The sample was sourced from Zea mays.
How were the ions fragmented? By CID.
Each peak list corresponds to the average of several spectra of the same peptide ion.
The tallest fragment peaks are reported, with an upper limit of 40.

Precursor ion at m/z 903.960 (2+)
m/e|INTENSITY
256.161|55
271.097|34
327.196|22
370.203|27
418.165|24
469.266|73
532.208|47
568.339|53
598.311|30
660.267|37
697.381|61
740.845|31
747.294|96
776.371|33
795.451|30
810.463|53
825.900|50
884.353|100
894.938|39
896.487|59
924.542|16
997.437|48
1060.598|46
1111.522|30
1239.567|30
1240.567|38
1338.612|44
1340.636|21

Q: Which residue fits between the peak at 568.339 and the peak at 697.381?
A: A gap of 129.042 fits glutamate (E), residue mass 129.043.

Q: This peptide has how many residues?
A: It contains 17 residues.

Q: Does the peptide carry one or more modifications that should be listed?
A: No modifications to list.

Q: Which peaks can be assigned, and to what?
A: y2 +DH (271.097); y3 +F (418.165); y4 +N (532.208); y5 +Q (660.267); y6 +S (747.294); y7 +H (884.353); y8 +L (997.437); y10 +EL (1239.567); y11 +V (1338.612); y13(2+) +AA (740.845); y14(2+) +A (776.371); y15(2+) +V (825.900); b3 +GVV (256.161); b4 +A (327.196); b6 +AA (469.266); b7 +V (568.339); b8 +E (697.381); b9 +L (810.463); b11 +LH (1060.598); precursor-H2O(2+) (894.938); y10 13C (1240.567)

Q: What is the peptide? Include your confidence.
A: GVVAAAVELLHSQNFDH
Match probability: 99%